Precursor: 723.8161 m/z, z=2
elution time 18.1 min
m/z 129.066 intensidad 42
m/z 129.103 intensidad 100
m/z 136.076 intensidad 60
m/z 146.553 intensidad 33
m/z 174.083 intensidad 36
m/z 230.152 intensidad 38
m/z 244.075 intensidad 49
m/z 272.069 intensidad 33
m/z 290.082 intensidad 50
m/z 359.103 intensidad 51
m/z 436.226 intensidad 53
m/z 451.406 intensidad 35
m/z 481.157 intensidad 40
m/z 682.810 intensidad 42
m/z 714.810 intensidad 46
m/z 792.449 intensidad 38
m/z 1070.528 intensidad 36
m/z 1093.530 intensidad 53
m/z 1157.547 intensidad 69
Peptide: EC[+57.0215]SYDDIKAAM[+15.9949]K, probability 0.90
PTMs: carbamidomethylation on C2 and oxidation on M11
Formula: C59H95N15O23S2
Monoisotopic mass: 1445.6167 Da
Precursor mass error: +0.7 ppm
Intensity explained: 59%
Bonds covered: 3 of 11
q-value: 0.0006
Source protein: Glyceraldehyde-3-phosphate dehydrogenase (A0A3G2FQ33)
Order not shown by the fragments: E1-C2, Y4-K8, A9-K12
Annotation:
  129.103 y1-H2O
  136.076 Imm-Y
  272.069 b2-H2O
  290.082 b2
  359.103 b3-H2O
  436.226 y4
  481.157 internal SYDD
  714.810 precursor-H2O 2+
  1070.528 y9
  1157.547 y10

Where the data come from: The digestion used trypsin. The experiment used Q Exactive HF as its mass spectrometer.